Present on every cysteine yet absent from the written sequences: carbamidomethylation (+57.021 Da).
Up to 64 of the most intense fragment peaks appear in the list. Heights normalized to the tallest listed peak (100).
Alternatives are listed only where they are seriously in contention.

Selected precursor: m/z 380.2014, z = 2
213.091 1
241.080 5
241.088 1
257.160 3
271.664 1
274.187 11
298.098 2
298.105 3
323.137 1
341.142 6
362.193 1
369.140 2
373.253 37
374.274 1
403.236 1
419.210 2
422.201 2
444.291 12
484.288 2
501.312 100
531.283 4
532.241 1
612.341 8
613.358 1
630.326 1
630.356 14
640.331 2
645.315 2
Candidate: EEGAVVR
Confidence: 99%
Elemental formula: C31H54N10O12; Monoisotopic mass: 758.3923 Da; Precursor mass error: -5.3 ppm; Explained intensity: 86%; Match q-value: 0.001; Protein: HlyD family secretion protein (CC_0808, Q9AA03); Position in protein: 84-90; Measured neutral mass: 758.388 Da
Peak annotations:
y2: 274.187
y3: 373.253
y4: 444.291
y5: 501.312
y6: 630.356
y2-NH3: 257.160
y5-NH3: 484.288
y6-H2O: 612.341
b2-H2O: 241.080
b3-H2O: 298.105
b4-H2O: 369.140

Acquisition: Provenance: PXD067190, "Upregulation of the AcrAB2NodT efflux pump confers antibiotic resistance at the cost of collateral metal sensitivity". Sample: Caulobacter vibrioides. The study asks what physiological cost comes from constitutive upregulation of the AcrAB2NodT efflux pump in a Caulobacter vibrioides tipR deletion mutant, which is sensitive to copper and other transition metals. Whole-cell proteomes of exponential-phase cultures, treated with copper for one hour, were analysed by LC-MS/MS. Conditions of this sample: material: whole cells (total protein fraction). Digested with trypsin. Instrument | timsTOF Pro.